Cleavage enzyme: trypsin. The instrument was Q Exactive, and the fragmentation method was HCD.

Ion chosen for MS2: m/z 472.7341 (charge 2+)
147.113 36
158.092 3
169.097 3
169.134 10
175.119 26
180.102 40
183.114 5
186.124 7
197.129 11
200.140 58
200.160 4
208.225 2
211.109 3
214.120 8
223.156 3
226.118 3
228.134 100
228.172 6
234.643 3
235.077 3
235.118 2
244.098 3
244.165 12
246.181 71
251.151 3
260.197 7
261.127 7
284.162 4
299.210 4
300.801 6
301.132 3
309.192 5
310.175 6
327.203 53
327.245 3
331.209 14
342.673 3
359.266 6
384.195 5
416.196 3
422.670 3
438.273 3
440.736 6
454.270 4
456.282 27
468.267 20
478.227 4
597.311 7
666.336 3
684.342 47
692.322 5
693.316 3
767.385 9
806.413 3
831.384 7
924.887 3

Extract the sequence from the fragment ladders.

The precursor has m/z 472.7341 and charge 2+, which gives a neutral mass of 943.454 Da.

y ions: C-terminus first, starting mass water plus a proton (19.018):
y1 175.119: +156.101 = R
y(n) 331.209: +156.090 = possibly R, or G + V
y(n) 468.267: +137.058 = H
y(n) 597.311: +129.044 = E
y(n) 684.342: +87.031 = S
y(n) 831.384: +147.042 = M(+15.99)
How far from the last y ion to MH+? 113.08 = L/I

That gives LM(+15.99)SEH<156.090>R; these steps do not settle the rest. Each L may be isoleucine.

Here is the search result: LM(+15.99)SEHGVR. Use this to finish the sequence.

GV weighs 156.090, for the gap of 156.090.
Peptide mass: 943.455 Da (calculated).

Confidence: 99%
Matched peaks:
684.34,y(6)
175.12,y(1)
468.27,y(4)
331.21,y(3)
197.13,b(2)-CH4SO
767.39,y(7)-CH4SO
261.13,b(2)
831.38,y(7)
597.31,y(5)
440.74,prec-CH4SO^2
384.20,y(7)-CH4SO^2
284.16,b(3)-CH4SO
666.34,y(6)-H2O
416.20,y(7)^2
342.67,y(6)^2
158.09,y(1)-NH3